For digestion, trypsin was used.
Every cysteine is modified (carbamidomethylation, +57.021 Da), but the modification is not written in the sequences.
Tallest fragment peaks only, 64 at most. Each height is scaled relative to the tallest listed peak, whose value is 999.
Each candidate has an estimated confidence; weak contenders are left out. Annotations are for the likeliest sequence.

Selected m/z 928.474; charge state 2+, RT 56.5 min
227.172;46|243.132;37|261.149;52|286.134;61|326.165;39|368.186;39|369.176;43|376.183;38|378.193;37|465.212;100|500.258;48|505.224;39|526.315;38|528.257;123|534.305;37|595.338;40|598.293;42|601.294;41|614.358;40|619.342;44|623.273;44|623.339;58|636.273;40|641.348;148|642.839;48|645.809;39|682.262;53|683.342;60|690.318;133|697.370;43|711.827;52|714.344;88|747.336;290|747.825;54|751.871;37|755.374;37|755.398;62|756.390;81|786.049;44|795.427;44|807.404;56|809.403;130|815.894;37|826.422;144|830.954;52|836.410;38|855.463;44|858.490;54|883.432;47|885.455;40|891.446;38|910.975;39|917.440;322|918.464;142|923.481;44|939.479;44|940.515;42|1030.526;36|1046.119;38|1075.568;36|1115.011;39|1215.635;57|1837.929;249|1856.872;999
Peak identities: y3 +GGK (261.149) | y5 +GM(ox) (465.212) | y7 +PQ (690.318) | y8 +G (747.336) | y10 +GL (917.440) | y11 +I (1030.526) | y13 +NA (1215.635) | b2 +LL (227.172) | b5 +EDG (528.257) | b6 +I (641.348) | b7 +N (755.398) | b8 +A (826.422) | y8-CH4SO (683.342) | b6-H2O (623.339) | b8-NH3 (809.403)
Best match: LLEDGINAIGLGPQGM(ox)GGK [99%]
Formula: C79H134N22O27S; Theoretical neutral mass: 1854.9509 Da; Matched intensity: 34%; Backbone bonds with an ion: 10 of 18; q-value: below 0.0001